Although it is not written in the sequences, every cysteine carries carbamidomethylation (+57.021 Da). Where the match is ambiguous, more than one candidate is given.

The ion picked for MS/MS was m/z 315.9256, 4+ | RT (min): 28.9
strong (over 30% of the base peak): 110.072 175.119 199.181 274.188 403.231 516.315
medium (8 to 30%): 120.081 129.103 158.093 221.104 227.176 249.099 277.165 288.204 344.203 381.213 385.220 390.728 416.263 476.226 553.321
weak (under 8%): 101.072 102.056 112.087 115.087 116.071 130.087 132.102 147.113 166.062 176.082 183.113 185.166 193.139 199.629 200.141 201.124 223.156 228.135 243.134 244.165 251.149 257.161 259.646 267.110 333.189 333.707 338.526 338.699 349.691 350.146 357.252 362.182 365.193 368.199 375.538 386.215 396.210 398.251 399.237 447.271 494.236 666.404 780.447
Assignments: 175.119 = y1, 288.204 = y2, 416.263 = y3, 553.321 = y4, 277.165 = y4^2, 666.404 = y5, 333.707 = y5^2, 780.447 = y6, 390.728 = y6^2, 447.271 = y7^2, 344.203 = y8^3, 158.093 = y1-NH3, 398.251 = y3-H2O, 399.237 = y3-NH3, 350.146 = b3-H2O, 365.193 = int(HIN), 494.236 = int(EHIN), 101.072 = Imm-Q, 102.056 = Imm-E, 110.072 = Imm-H, 112.087 = Imm-R-NH3
Candidate peptides: {"TEHINIHQLR": "secure"}
Chemical formula: C54H89N19O16
Matched intensity: 32%
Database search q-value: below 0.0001
From protein: Hematopoietic lineage cell-specific protein (HCLS1, P14317)
Residues: 49-58
Observed mass: 1259.673 Da
Order not fixed by the main ion series: T1-E2

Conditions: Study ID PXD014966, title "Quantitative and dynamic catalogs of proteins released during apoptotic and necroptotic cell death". The sample was taken from Homo sapiens. Conditions of this sample: time: 1 h; method: label-free. Digest: trypsin. How were the ions fragmented? By HCD.